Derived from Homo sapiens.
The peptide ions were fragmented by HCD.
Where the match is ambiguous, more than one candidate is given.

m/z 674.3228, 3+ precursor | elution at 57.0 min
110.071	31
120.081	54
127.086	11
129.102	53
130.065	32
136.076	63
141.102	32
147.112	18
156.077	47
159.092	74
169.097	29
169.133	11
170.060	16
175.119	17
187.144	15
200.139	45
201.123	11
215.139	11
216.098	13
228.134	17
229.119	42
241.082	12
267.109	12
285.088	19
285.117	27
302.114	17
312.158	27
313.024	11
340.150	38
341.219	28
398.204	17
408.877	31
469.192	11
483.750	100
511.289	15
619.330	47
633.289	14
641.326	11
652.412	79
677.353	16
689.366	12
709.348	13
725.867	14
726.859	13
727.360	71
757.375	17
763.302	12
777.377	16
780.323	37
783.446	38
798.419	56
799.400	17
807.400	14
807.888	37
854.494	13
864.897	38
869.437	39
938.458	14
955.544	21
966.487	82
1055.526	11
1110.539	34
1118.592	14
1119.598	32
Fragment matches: {"156.08": "y1", "285.12": "y2", "398.20": "y3", "511.29": "y4", "727.36": "y6", "869.44": "y8", "966.49": "y9", "483.75": "y9^2+", "1110.54": "y11", "241.08": "b2", "340.15": "b3", "469.19": "b4", "267.11": "y2-H2O", "709.35": "y6-H2O", "780.32": "b7-H2O", "312.16": "a3", "110.07": "imm. H"}
Rank 1: [Gln->pyro-Glu]-QEVENNTLGSPAASELLEH
Reliability: near certain, 99%
Modifications: cyclisation to pyroglutamate on the N-terminus; Calculated mass: 2019.9385 Da; Organism: Homo sapiens; Measured neutral mass: 2019.947 Da; Residues the ladder does not order: Q1-E2, N5-L8, G9-S10, S14-E15